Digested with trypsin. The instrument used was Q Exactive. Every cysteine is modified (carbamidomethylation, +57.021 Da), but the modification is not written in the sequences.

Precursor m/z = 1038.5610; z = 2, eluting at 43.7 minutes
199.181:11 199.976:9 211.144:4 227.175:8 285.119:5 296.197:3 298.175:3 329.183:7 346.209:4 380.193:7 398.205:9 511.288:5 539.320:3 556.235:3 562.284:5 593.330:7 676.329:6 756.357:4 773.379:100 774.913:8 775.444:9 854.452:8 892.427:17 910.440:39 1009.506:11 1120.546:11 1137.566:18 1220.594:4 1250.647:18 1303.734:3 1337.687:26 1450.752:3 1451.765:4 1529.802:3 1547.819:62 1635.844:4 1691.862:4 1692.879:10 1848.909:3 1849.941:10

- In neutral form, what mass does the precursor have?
  It comes to 2075.107 Da, via (m/z − 1.00728) × 2.

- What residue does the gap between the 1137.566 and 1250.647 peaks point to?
  The interval measures 113.081 and matches leucine or isoleucine (L/I), residue mass 113.084.

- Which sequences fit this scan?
  ILSAGSPLSIQVHPNSEQAK, probability 0.99

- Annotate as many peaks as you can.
  346.209 is y3 +QAK, 562.284 is y5 +SE, 676.329 is y6 +N, 773.379 is y7 +P, 910.440 is y8 +H, 1009.506 is y9 +V, 1137.566 is y10 +Q, 1250.647 is y11 +I, 1337.687 is y12 +S, 1450.752 is y13 +L, 1547.819 is y14 +P, 1691.862 is y16 +GS, 1849.941 is y18 +SA, 227.175 is b2 +IL, 1303.734 is b13, 329.183 is y3-NH3, 756.357 is y7-NH3, 892.427 is y8-H2O, 1120.546 is y10-NH3, 1529.802 is y14-H2O, 296.197 is b3-H2O, 511.288 is b6-H2O, 199.181 is a2, 211.144 is PL internal, 298.175 is SPL internal, 539.320 is PLSIQ internal, 556.235 is PNSEQ internal, 1451.765 is y13 13C

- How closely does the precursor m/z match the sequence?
  Theoretical m/z 1038.5578; mass error +3.0 ppm.

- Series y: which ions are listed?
  y3, y5, y6, y7, y8, y9, y10, y11, y12, y13, y14, y16 and y18.

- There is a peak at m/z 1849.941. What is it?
  m/z 1849.941 is y18: the last 18 residues (SAGSPLSIQVHPNSEQAK), charge 1+.